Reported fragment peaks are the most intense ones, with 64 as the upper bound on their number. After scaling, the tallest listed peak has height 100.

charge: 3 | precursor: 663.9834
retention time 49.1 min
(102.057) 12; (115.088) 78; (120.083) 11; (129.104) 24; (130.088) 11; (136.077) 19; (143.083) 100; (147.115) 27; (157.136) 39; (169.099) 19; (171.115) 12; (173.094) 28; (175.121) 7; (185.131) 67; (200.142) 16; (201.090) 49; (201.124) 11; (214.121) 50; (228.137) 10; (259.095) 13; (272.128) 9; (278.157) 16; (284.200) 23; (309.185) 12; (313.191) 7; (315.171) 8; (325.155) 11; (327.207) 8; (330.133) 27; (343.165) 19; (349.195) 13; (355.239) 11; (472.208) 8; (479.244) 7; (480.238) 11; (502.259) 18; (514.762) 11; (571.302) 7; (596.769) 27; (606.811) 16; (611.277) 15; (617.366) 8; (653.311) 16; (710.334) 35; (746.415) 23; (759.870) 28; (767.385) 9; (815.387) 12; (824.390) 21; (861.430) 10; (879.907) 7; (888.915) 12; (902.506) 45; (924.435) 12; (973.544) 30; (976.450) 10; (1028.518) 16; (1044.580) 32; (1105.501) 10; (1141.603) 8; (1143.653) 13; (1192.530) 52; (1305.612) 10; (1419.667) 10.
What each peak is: 147.115: y1, 278.157: y2, 349.195: y3, 480.238: y4, 611.277: y5, 861.430: y7, 976.450: y8, 1105.501: y9, 1192.530: y10, 596.769: y10 2+, 1305.612: y11, 653.311: y11 2+, 1419.667: y12, 710.334: y12 2+, 759.870: y13 2+, 824.390: y14 2+, 888.915: y15 2+, 924.435: y16 2+, 143.083: b2, 214.121: b3, 343.165: b4, 472.208: b5, 129.104: y1-H2O, 130.088: y1-NH3, 815.387: y14-H2O 2+, 879.907: y15-H2O 2+, 325.155: b4-H2O, 115.088: a2, 315.171: a4, 173.094: internal-AE-CO, 200.142: internal-NI-CO, 201.090: internal-AE, 201.124: internal-IS, 228.137: internal-NI, 259.095: internal-EE, 272.128: internal-AAE, 327.207: internal-VNI, 330.133: internal-AEE, 102.057: Imm-E
Possible identities:
- AAAEEVNISEDHIMMAMK	0.99
Modifications: none
Molecular formula: C82H136N22O29S3
Calculated mass: 1988.9006 Da
Error: +14.0 ppm
Matched intensity: 64%
Cleavages seen: 15 of 17
Observed mass: 1988.928 Da
Order not shown by the fragments: H12-I13
Looks chimeric with: AIVAAGVEEVTIR [z=2] - 175.121: y1, 185.131: b2, 284.200: b3, 355.239: b4, 617.366: y5, 746.415: y6, 902.506: y8, 973.544: y9, 1044.580: y10, 1143.653: y11

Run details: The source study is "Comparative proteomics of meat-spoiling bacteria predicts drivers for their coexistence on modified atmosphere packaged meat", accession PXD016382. Experimental condition: material: bacterial cells; medium: meat simulation medium; time: exponential growth phase. The digesting enzyme was trypsin. The spectra come from Q Exactive HF-X, and fragmentation was by HCD.